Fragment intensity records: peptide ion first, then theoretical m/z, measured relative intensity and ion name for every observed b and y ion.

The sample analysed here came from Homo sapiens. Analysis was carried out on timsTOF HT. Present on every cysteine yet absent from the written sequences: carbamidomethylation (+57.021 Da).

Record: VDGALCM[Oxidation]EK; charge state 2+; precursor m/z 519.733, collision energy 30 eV
215.103 19 b2
272.124 16 b3
276.155 5 y2
343.161 9 b4
423.191 22 y3
456.245 4 b5
583.221 82 y4
616.276 4 b6
696.305 76 y5
763.311 3 b7
767.343 28 y6
824.364 100 y7
892.354 3 b8
939.391 84 y8

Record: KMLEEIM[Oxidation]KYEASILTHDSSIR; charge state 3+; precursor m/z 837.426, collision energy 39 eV
357.680 97 y6^2
462.267 29 y4
502.269 100 b4
600.323 27 y11^2
631.312 73 b5
714.353 54 y6
744.396 54 b6
810.423 78 y14^2
815.401 73 y7
848.438 49 b14^2
883.941 98 y15^2
928.485 81 y8
1041.569 30 y9
1069.525 89 y18^2
1126.067 62 y19^2
1382.669 47 b11

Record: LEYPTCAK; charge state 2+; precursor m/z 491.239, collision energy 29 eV
243.134 32 b2
378.181 24 y3
479.228 34 y4
576.281 100 y5
739.344 66 y6
868.387 41 y7

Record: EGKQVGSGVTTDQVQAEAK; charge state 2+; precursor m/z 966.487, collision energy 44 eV
315.166 75 b3
418.230 30 y4
443.225 51 b4
542.293 67 b5
546.288 55 y5
599.315 100 b6
645.357 25 y6
686.347 42 b7
773.415 31 y7
842.437 30 b9
1044.532 29 b11
1090.537 30 y10
1246.627 37 y12

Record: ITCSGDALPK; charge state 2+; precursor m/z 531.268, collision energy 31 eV
244.166 38 y2
357.250 29 y3
428.287 26 y4
543.314 32 y5
600.335 33 y6
634.250 16 b6
687.367 100 y7
705.287 20 b7
847.398 21 y8
948.445 52 y9